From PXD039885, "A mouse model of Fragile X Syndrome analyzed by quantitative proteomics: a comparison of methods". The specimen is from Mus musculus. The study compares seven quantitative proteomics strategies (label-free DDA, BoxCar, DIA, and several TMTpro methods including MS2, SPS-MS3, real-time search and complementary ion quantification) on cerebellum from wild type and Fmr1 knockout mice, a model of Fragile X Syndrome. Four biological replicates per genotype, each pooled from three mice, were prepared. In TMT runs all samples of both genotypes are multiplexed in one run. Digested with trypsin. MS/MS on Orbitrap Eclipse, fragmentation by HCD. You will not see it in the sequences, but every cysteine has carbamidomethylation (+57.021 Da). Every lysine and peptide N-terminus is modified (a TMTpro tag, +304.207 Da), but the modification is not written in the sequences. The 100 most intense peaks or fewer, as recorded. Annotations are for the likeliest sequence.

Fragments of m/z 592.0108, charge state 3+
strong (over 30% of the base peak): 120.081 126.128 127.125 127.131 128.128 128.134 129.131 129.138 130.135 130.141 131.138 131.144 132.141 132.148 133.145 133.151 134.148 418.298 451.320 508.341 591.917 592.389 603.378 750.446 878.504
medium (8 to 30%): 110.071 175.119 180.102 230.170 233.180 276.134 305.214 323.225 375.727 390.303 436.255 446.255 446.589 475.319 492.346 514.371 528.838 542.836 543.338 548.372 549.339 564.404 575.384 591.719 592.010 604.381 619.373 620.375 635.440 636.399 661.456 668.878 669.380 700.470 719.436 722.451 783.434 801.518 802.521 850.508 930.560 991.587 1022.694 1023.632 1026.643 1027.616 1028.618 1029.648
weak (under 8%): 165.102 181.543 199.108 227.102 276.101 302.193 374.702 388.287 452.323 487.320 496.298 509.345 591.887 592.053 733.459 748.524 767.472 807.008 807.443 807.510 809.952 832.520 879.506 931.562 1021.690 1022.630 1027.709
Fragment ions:
mz,ion
451.320,y1 +K
508.341,y2 +G
636.399,y3 +Q
783.434,y4 +M(ox)
418.298,b1 +I
475.319,b2 +G
603.378,b3 +Q
750.446,b4 +F
878.504,b5 +Q
991.587,b6 +L
619.373,y3-NH3
719.436,y4-CH4SO
832.520,y5-CH4SO
390.303,a1
575.384,a3
722.451,a4
850.508,a5
592.010,prec+++
276.101,int M(ox)Q
276.134,int QF
120.081,imm F
305.214,cleaved tag
126.128,tag reporter
127.125,tag reporter
127.131,tag reporter
128.128,tag reporter
128.134,tag reporter
129.131,tag reporter
129.138,tag reporter
130.135,tag reporter
130.141,tag reporter
131.138,tag reporter
131.144,tag reporter
132.141,tag reporter
132.148,tag reporter
133.145,tag reporter
133.151,tag reporter
134.148,tag reporter
452.323,y1 iso1
509.345,y2 iso1
604.381,b3 iso1
620.375,y3-NH3 iso1
879.506,b5 iso1
Best candidate: IGQFQLM(ox)QGK (near certain, 99%)
Chemical formula: C67[13C]14H134N16[15N]4O21S; Theoretical neutral mass: 1773.0104 Da; Precursor mass error: +0.1 ppm; Intensity explained: 69%; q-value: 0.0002; Source protein: Isovaleryl-CoA dehydrogenase, mitochondrial (Ivd, Q9JHI5); Location: 317-326; Species: Mus musculus